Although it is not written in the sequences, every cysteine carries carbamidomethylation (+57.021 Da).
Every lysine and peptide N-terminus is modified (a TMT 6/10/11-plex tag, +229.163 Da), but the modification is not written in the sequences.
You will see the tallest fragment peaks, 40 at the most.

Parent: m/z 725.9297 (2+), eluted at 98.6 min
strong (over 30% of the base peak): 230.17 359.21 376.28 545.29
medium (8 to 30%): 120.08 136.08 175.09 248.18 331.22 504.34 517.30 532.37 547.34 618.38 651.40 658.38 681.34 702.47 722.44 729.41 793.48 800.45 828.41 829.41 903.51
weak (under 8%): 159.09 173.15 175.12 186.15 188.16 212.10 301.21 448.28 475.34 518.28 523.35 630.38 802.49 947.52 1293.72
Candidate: EWIAAFQK [99%]
Modifications: only the fixed ones
Formula: C64[13C]8H109N13[15N]2O16
Theoretical neutral mass: 1449.8386 Da
Share of listed intensity explained: 65%
Cleavages seen: 7 of 7
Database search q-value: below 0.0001
From protein: ArfGAP with dual PH domains 1 (Adap1, E9PY16)
Neutral mass: 1449.845 Da
Peak assignments:
y1 376.28
y2 504.34
y3 651.40
y4 722.44
y5 793.48
b1 359.21
b2 545.29
b3 658.38
b4 729.41
b5 800.45
b6 947.52
a1 331.22
a2 517.30
a3 630.38
imm. F 120.08
imm. W 159.09
whole tag 230.17

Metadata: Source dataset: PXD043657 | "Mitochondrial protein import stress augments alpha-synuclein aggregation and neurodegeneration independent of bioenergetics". organism=Mus musculus. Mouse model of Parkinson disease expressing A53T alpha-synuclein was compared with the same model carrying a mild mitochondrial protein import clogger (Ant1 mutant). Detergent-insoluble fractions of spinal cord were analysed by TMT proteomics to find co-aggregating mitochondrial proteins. Conditions of this sample: material: spinal cord, Triton X-100 insoluble fraction; extract: 0.5% Triton X-100 insoluble fraction. The proteins underwent trypsin digestion. The data come from Orbitrap Fusion Lumos.